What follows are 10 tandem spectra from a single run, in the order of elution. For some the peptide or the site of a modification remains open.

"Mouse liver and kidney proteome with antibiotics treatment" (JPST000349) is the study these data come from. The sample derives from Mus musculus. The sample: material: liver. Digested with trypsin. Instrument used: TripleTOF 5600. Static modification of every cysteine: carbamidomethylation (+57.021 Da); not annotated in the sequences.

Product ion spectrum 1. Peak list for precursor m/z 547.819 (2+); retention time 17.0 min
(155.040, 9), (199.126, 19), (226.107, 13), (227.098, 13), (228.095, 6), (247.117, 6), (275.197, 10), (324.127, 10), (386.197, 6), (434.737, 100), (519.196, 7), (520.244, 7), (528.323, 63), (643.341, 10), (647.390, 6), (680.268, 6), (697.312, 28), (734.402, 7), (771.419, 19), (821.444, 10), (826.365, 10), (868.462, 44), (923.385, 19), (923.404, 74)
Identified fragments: {"528.323": "y4", "643.341": "y5 +D", "771.419": "y6 +Q", "868.462": "y7 +P", "434.737": "y7^2"}
Match: LLPQDPQKR
Match confidence: very high, 99%
Mods: none | Theoretical neutral mass: 1093.6244 Da | Share of listed intensity explained: 47%

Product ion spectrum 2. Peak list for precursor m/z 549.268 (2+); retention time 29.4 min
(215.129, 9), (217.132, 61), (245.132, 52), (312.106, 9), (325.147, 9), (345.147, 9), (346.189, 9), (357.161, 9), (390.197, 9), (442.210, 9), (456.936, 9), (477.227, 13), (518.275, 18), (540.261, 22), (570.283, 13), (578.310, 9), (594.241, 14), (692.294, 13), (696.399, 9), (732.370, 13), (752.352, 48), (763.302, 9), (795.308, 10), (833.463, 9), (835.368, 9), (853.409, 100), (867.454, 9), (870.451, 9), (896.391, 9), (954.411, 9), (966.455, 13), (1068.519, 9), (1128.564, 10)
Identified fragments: {"390.197": "y3 +QDK", "477.227": "y4 +S", "752.352": "y7 +GFA", "853.409": "y8 +T", "245.132": "b2 +ML", "540.261": "parent-18^2"}
Match: MLTGFASQDK
Match confidence: high, 90%
Mods: none | Theoretical neutral mass: 1096.5223 Da | Share of listed intensity explained: 43%

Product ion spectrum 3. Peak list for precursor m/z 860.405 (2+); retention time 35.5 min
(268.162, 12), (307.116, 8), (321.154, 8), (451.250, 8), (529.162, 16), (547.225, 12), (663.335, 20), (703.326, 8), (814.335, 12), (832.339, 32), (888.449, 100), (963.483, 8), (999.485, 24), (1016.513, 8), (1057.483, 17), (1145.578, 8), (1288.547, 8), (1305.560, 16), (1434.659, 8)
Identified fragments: {"663.335": "y5", "888.449": "y7 +PQ", "1016.513": "y8 +Q", "1145.578": "y9 +E", "1434.659": "y11 +EC", "832.339": "b7", "1057.483": "b9 +PQ", "321.154": "y2-17", "999.485": "y8-17", "1288.547": "y10-17", "268.162": "b3-18", "814.335": "b7-18"}
Match: ATIECEQPQPDLYR
Match confidence: high, 90%
Mods: only the fixed ones | Theoretical neutral mass: 1718.7934 Da | Share of listed intensity explained: 77%

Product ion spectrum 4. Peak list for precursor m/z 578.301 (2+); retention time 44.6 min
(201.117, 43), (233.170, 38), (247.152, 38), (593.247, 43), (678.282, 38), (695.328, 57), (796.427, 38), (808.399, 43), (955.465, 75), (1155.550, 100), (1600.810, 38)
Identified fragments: {"695.328": "y5", "808.399": "y6 +L", "955.465": "y7 +F", "678.282": "y5-17"}
Match: SIFLQICM(+15.99)K
Match confidence: high, 90%
Mods: oxidation on M8 | Theoretical neutral mass: 1154.5828 Da | Share of listed intensity explained: 39%

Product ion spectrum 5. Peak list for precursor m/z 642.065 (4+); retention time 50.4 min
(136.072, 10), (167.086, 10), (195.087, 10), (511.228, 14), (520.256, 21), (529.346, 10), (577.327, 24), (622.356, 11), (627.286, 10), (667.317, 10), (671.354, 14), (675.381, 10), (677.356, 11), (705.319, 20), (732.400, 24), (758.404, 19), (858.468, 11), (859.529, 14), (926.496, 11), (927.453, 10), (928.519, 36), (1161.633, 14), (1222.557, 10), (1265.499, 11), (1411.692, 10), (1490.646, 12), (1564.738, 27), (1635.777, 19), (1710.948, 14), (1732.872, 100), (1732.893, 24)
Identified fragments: {"858.468": "y7", "1564.738": "y13", "1635.777": "y14 +A", "1732.872": "y15 +P", "195.087": "b2 +GH", "520.256": "b5 +PDL", "705.319": "b7 +QG", "671.354": "y5-17"}
Match: GHPDLQGQPADDIFESIGDRELR
Match confidence: high, 90%
Mods: none | Theoretical neutral mass: 2564.2255 Da | Share of listed intensity explained: 41%

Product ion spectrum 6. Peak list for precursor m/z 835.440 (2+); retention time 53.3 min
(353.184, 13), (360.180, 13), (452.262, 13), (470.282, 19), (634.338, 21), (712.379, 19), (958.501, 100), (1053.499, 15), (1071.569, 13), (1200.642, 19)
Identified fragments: {"958.501": "y9", "1071.569": "y10 +L", "1200.642": "y11 +E", "712.379": "b6", "353.184": "b3-18"}
Match: EIQVELPNLSATEAR
Match confidence: low, 60%

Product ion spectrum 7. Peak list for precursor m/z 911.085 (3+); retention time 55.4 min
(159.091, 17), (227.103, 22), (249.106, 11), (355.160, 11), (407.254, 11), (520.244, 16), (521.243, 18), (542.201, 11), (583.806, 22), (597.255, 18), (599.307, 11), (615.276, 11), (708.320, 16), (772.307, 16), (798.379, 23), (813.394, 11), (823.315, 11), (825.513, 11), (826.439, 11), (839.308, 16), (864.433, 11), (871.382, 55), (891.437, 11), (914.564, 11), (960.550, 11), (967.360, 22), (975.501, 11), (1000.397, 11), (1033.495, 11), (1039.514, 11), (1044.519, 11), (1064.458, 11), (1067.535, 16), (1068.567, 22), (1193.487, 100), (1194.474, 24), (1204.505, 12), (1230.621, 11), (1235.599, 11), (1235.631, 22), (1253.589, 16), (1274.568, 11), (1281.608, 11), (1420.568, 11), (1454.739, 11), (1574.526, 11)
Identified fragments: {"521.243": "y4", "1193.487": "y10", "597.255": "y10^2", "708.320": "b7", "871.382": "b8 +Y", "1067.535": "b10 +PV", "583.806": "b11^2 +V", "1274.568": "y11-18", "1235.599": "b12-18", "159.091": "imm. W"}
Match: VAVHEDGYPVVSWVPEEGEMMDQK
Match confidence: high, 90%
Mods: none | Theoretical neutral mass: 2730.2306 Da | Share of listed intensity explained: 37%

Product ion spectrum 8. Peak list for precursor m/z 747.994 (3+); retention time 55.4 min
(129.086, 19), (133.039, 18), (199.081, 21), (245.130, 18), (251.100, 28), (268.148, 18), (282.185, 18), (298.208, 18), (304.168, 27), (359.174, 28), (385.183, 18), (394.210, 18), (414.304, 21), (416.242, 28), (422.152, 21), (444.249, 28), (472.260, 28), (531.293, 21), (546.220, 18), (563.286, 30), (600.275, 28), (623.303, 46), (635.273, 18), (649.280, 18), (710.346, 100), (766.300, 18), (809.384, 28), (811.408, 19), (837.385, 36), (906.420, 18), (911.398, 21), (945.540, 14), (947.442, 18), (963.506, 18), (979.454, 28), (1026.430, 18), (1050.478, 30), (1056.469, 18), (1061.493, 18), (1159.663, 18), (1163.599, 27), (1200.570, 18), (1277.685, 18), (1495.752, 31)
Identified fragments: {"623.303": "y6", "710.346": "y7 +S", "1056.469": "y10 +SCV", "245.130": "b2 +LM", "359.174": "b3 +N", "472.260": "b4 +I"}
Match: LMNIEFYDCSCVSGSGFQK
Match confidence: high, 90%
Mods: only the fixed ones | Theoretical neutral mass: 2240.9541 Da | Share of listed intensity explained: 22%

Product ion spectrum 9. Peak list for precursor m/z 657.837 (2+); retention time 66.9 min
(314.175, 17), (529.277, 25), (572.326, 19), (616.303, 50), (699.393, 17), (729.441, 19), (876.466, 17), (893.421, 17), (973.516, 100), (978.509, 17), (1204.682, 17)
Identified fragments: {"529.277": "y5", "616.303": "y6 +S", "876.466": "y8 +FL", "973.516": "y9 +P", "314.175": "a3"}
Match: (+42.01)-GELPFLSPEGAR
Match confidence: high, 90%
Mods: acetylation on the N-terminus | Theoretical neutral mass: 1313.6616 Da | Share of listed intensity explained: 66%

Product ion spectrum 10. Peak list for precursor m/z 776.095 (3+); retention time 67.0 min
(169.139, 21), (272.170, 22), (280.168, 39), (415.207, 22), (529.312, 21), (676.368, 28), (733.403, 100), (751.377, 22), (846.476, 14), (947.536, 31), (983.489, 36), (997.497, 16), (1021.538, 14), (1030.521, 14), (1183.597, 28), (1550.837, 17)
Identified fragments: {"272.170": "y2 +PR", "529.312": "y5 +GSI", "676.368": "y6 +F", "733.403": "y7 +G", "846.476": "y8 +I", "947.536": "y9 +T", "983.489": "b9", "1183.597": "b11 +LS"}
Match: SLVDPKDIDLSPVTIGFGSIPR
Match confidence: high, 90%
Mods: none | Theoretical neutral mass: 2325.2580 Da | Share of listed intensity explained: 63%